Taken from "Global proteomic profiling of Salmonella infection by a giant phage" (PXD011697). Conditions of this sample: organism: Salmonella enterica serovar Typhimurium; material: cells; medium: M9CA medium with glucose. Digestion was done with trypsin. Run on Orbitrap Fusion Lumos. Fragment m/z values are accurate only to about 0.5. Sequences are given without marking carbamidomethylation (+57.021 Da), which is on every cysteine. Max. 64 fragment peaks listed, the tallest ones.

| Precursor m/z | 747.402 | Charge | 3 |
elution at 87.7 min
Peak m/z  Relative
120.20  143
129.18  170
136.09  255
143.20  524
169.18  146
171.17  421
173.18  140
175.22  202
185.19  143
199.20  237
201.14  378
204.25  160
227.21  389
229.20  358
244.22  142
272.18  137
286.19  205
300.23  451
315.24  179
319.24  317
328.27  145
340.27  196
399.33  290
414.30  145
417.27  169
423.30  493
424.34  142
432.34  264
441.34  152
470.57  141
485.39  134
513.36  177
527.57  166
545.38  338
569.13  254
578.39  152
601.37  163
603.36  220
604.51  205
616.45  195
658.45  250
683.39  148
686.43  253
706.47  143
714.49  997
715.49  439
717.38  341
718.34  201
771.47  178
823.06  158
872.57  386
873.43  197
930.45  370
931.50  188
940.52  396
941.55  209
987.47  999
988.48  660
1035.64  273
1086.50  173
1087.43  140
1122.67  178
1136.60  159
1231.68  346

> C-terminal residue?
R (arginine).

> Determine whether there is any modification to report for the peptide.
Nope.

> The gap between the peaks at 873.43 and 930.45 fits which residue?
The gap comes to 57.02. The residue that fits is glycine (G), residue mass 57.02.

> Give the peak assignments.
175.22 = y1+ | 417.27 = y3+ | 603.36 = y4+ | 717.38 = y5+ | 873.43 = y7+ | 930.45 = y8+ | 987.47 = y9+ | 1086.50 = y10+ | 601.37 = b5+ | 714.49 = b6+ | 940.52 = b8+ | 527.57 = b9++ | 272.18 = y2-NH3+ | 706.47 = y13-H2O++ | 513.36 = b4-NH3+ | 1035.64 = b9-H2O+ | 1136.60 = b10-H2O+ | 686.43 = a6+ | 136.09 = imm. Y | 718.34 = y5+ iso1 | 931.50 = y8+ iso1 | 941.55 = b8+ iso1 | 988.48 = y9+ iso1 | 1087.43 = y10+ iso1

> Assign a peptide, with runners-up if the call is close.
1. YRLPAIPELTVGGGVNWQNR: almost certain

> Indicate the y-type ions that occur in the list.
y1, y3, y4, y5, y7, y8, y9 and y10.

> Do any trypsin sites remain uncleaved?
1, C-terminal to R2.